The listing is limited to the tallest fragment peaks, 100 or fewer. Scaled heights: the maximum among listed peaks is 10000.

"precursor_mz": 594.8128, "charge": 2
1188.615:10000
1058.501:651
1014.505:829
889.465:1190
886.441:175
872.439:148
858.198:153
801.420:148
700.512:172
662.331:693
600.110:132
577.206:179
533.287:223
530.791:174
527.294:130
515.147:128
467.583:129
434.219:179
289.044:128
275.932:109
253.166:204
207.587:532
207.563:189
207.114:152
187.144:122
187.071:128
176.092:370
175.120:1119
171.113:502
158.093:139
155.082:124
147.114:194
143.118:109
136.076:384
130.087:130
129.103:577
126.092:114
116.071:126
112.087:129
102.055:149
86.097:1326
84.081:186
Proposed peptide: IGEAREVMQR (high, 99%)
Modified residues: none
Formula: C48H85N17O16S
Precursor error: +2.5 ppm
Matched intensity: 78%
Residues the ladder does not order: I1-G2, A4-R5
Ion assignments:
175.120 y1+
434.219 y3+
533.287 y4+
662.331 y5+
889.465 y7+
171.113 b2+
527.294 b5+
886.441 b8+
1014.505 b9+
158.093 y1-NH3+
872.439 y7-NH3+
1058.501 y9-NH3+
143.118 a2+
1188.615 parent+
86.097 imm(L/I)
102.055 imm(E)
112.087 imm(R-NH3)

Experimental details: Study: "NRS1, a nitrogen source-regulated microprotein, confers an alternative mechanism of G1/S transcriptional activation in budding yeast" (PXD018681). Material from Saccharomyces cerevisiae was analysed. The study characterizes NRS1 (YLR053c), a nitrogen-regulated microprotein that activates G1/S transcription in budding yeast. Anti-MYC immunoprecipitation followed by mass spectrometry compared an endogenously tagged Nrs1-13MYC strain with an untagged control strain to identify Nrs1 interaction partners. Experimental condition: strain: S288C (BY4741); material: cells; extract: anti-MYC immunoprecipitate. The digesting enzyme was trypsin. The data come from Q Exactive HF.